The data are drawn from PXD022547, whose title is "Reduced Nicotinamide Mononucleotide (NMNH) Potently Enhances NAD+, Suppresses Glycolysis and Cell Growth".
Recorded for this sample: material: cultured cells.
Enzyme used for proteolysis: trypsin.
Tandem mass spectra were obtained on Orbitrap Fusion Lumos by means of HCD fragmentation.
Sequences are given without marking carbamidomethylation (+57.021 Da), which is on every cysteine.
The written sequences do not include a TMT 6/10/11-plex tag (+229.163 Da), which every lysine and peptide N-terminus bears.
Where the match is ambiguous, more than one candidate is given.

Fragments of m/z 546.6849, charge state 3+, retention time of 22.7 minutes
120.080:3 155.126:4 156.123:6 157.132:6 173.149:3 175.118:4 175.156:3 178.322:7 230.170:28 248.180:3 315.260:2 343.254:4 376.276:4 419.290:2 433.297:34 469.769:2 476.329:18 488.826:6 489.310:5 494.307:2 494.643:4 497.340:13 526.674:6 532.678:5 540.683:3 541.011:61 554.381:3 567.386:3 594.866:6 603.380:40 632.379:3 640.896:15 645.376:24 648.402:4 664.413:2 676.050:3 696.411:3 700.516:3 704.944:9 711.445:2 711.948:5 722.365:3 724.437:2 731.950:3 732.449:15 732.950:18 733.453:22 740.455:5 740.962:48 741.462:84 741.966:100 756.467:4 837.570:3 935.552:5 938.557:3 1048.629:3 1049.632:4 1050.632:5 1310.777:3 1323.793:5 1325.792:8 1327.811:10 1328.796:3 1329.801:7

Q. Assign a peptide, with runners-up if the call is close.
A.
* LKHRPDGK (99%)

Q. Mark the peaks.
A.
precursor-NH3^3 541.01
b6^2 603.38
y2 433.30
whole tag 230.17
y4 645.38
b4^2 497.34
b4-NH3^2 488.83
b6-NH3^2 594.87
y7^2 648.40
y1 376.28
b1 343.25
precursor-H2O^3 540.68
b2 700.52
b3 837.57
y6^2 469.77
a1 315.26
b3^2 419.29

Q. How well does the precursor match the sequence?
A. The calculated m/z comes out at 546.6855, for an error of -1.0 ppm.

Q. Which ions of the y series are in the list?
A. y1, y2, y4, y6 and y7.

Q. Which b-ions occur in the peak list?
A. b1, b2, b3, b4 and b6.